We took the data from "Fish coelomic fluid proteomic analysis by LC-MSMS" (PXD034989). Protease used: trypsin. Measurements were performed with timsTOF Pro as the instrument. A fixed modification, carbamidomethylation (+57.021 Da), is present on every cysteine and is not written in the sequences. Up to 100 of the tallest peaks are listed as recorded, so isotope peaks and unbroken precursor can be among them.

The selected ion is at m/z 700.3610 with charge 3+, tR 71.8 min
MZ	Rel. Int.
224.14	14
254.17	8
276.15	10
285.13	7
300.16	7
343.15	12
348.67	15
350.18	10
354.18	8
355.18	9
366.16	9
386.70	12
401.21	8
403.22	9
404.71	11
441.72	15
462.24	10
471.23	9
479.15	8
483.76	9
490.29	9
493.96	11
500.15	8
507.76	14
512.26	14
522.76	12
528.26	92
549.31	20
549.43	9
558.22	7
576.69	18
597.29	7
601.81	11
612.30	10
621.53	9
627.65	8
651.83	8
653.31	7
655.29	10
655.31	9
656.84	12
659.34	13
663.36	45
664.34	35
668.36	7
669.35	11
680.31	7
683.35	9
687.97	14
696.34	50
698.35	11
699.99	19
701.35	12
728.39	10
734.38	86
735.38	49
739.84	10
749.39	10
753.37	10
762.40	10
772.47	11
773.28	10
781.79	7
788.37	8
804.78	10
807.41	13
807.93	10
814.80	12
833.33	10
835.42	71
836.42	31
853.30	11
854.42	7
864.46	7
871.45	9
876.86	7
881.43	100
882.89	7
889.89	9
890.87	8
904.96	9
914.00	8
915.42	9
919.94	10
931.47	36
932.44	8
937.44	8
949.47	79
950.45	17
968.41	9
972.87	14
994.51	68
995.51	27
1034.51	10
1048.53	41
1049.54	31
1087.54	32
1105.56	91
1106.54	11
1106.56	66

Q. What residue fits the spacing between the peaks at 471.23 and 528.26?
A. They sit 57.03 apart, and that matches glycine (G) (residue mass 57.02).

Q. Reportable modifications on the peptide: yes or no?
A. No, nothing to report.

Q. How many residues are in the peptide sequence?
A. It has 20 residues.

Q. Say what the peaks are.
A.
881.43 b9
528.26 b5
1105.56 y10
734.38 y6
949.47 y8
994.51 b10
1106.56 y10 iso1
696.34 b7
663.36 y5
1048.53 y9
931.47 y8-H2O
1087.54 y10-H2O
1049.54 y9 iso1
995.51 b10 iso1
549.31 y4
753.37 b8
1034.51 b11-NH3
471.23 b4
683.35 b14++
932.44 y8-NH3
285.13 b2
864.46 y17++

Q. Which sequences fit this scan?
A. HFSVGPAGQLGVNTANNIFR
Confidence in the match: 0.99
Other possibilities: -